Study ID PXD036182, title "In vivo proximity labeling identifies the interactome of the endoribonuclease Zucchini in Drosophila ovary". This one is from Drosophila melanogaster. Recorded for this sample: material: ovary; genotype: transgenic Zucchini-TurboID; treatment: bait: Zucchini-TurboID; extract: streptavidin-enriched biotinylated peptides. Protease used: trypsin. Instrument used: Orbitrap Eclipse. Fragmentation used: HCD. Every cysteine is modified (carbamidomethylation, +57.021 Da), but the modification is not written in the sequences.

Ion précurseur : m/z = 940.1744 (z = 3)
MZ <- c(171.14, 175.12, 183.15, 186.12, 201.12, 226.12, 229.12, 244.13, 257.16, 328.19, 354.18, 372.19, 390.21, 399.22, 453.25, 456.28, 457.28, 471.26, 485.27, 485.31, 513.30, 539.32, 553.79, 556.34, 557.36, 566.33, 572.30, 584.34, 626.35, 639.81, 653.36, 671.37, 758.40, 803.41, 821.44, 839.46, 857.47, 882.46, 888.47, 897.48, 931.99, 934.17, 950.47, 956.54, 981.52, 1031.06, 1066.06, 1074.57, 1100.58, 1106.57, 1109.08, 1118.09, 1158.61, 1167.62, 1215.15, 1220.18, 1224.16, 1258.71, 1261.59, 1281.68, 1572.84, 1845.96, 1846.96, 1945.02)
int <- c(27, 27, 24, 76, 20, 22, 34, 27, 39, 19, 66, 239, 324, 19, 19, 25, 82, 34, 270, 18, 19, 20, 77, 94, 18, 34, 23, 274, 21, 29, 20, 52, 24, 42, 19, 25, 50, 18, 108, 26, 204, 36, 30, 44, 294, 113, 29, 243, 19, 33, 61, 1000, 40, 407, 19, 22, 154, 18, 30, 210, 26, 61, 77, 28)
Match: AGKDLVSSVVSGLLTIGDRFGGALDGSAR (0.99)
Modifications: none
Elemental formula: C121H204N36O41
Calculated mass: 2817.4985 Da
Error: +1.0 ppm
Bond coverage: 16 of 28
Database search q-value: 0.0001
Precursor neutral mass: 2817.501 Da
Order not fixed by the main ion series: A1-G2, L13-I16, G17-D18, F20-D25, G26-A28
What each peak is: y23++ = 1118.09, y24++ = 1167.62, y4+ = 390.21, y20++ = 981.52, b6+ = 584.34, b5+ = 485.27, y22++ = 1074.57, b4+ = 372.19, y26++ = 1281.68, y19++ = 931.99, y25++ = 1224.16, y21++ = 1031.06, y18++ = 888.47, a6+ = 556.34, a5+ = 457.28, y11++ = 553.79, int(GK) = 186.12, b4-H2O+ = 354.18, y23-H2O++ = 1109.08, b7+ = 671.37, b9+ = 857.47, b10+ = 956.54, y24-H2O++ = 1158.61, b3+ = 257.16, precursor-H2O+++ = 934.17, b6-H2O+ = 566.33, int(DL) = 229.12, y11+ = 1106.57, y10+ = 950.47, y13-NH3+ = 1261.59, y13++ = 639.81, y22-NH3++ = 1066.06, y20-NH3+ = 1945.02, int(KD) = 244.13, y1+ = 175.12, y27+++ = 897.48, b9-H2O+ = 839.46, int(KDLV) = 456.28, b8+ = 758.40, int(DL-CO) = 201.12, b7-H2O+ = 653.36, int(DLV) = 328.19, b12+ = 1100.58, b25++ = 1215.15